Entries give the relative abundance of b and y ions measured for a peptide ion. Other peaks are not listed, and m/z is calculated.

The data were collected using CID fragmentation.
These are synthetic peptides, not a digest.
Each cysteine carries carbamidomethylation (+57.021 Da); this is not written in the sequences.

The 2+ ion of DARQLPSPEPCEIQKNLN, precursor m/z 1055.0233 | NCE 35
343.1725  30 b(3)
471.2310  100 b(4)
488.2827  50 y(4)
584.3151  270 b(5)
616.3413  20 y(5)
681.3679  40 b(6)
729.4254  30 y(6)
747.3563  10 b(13) 2+
768.3999  220 b(7)
811.3856  40 b(14) 2+
858.4680  10 y(7)
875.4330  80 b(15) 2+
883.9407  20 y(15) 2+
932.4545  310 b(16) 2+
961.9913  50 y(16) 2+
988.9966  999 b(17) 2+
994.4952  689 b(9)
997.5098  480 y(17) 2+
1091.5480  20 b(10)
1115.5514  230 y(9)
1251.5786  40 b(11)
1341.6467  90 y(11)
1380.6212  140 b(12)
1493.7053  180 b(13)
1525.7316  130 y(13)
1621.7639  180 b(14)
1638.8156  30 y(14)
1749.8589  50 b(15)

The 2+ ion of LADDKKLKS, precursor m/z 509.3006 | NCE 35
185.1284  40 b(2)
234.1448  20 y(2)
300.1554  60 b(3)
302.2130  20 y(5) 2+
347.2289  30 y(3)
359.7265  50 y(6) 2+
415.1823  100 b(4)
417.2400  250 y(7) 2+
452.7585  290 y(8) 2+
456.7793  999 b(8) 2+
475.3239  40 y(4)
543.2773  20 b(5)
603.4188  100 y(5)
671.3723  50 b(6)
718.4457  70 y(6)
784.4564  80 b(7)
833.4727  110 y(7)
904.5098  30 y(8)

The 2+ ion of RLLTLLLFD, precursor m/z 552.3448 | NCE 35
281.1132  290 y(2)
355.7498  20 b(6) 2+
383.2765  20 b(3)
394.1973  90 y(3)
412.2918  240 b(7) 2+
484.3242  20 b(4)
485.8260  999 b(8) 2+
507.2813  60 y(4)
597.4083  60 b(5)
620.3654  10 y(5)
710.4923  200 b(6)
721.4131  20 y(6)
823.5764  729 b(7)
970.6448  20 b(8)

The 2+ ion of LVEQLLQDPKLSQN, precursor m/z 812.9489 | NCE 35
261.1194  20 y(2)
342.2024  30 b(3)
348.1514  40 y(3)
461.2354  30 y(4)
470.2609  70 b(4)
578.3220  30 y(10) 2+
583.3450  250 b(5)
589.3304  40 y(5)
639.3768  50 b(11) 2+
642.3513  80 y(11) 2+
682.8928  110 b(12) 2+
686.3832  999 y(6)
696.4291  410 b(6)
706.8726  180 y(12) 2+
746.9221  579 b(13) 2+
756.4069  100 y(13) 2+
801.4101  350 y(7)
824.4876  210 b(7)
929.4687  360 y(8)
939.5146  549 b(8)
1036.5674  10 b(9)
1042.5527  350 y(9)
1155.6368  70 y(10)
1164.6624  50 b(10)
1277.7463  180 b(11)
1283.6954  40 y(11)
1364.7784  130 b(12)
1412.7380  20 y(12)